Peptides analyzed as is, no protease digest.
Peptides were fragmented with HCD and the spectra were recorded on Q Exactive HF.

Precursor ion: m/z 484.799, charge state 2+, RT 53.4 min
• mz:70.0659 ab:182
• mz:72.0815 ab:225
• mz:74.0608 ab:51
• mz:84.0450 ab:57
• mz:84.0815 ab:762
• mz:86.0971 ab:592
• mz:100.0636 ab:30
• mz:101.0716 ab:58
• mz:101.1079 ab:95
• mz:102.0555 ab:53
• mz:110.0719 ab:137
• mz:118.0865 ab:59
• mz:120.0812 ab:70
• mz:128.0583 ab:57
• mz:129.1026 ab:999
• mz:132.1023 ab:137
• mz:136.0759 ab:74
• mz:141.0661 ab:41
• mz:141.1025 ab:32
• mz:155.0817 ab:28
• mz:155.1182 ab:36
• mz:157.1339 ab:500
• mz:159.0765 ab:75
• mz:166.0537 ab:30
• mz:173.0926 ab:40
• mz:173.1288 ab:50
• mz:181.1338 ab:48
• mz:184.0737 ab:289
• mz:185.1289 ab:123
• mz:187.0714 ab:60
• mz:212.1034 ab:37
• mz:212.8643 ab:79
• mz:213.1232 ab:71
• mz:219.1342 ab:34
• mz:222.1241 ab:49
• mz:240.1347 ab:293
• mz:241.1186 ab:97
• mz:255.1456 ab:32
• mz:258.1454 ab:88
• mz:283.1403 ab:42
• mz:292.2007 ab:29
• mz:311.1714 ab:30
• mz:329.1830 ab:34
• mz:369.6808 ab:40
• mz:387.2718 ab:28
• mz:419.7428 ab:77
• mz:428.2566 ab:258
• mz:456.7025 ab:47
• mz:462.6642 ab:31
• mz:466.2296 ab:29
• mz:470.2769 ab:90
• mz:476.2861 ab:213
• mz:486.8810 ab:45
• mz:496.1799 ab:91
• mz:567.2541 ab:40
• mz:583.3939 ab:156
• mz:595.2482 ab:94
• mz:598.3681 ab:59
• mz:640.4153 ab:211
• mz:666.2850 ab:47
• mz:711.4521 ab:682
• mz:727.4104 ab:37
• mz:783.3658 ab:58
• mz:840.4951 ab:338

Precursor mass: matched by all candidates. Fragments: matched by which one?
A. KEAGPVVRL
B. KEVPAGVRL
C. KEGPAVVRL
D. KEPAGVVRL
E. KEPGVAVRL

(A)

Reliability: 0.99
Fragment ions: Imm-P at 70.0659, Imm-V at 72.0815, Imm-E-H2O at 84.0450, Imm-K-NH3 at 84.0815, Imm-L/I at 86.0971, a1 at 101.1079, Imm-E at 102.0555, y1 at 132.1023, internal GP at 155.0817, b2-H2O at 240.1347, b2-NH3 at 241.1186, b2 at 258.1454, y5(2+) at 292.2007, b3-H2O at 311.1714, b3 at 329.1830, y3 at 387.2718, b5-NH3 at 466.2296, precursor-NH3(2+) at 476.2861, y5 at 583.3939, y6 at 640.4153, y7 at 711.4521, y8 at 840.4951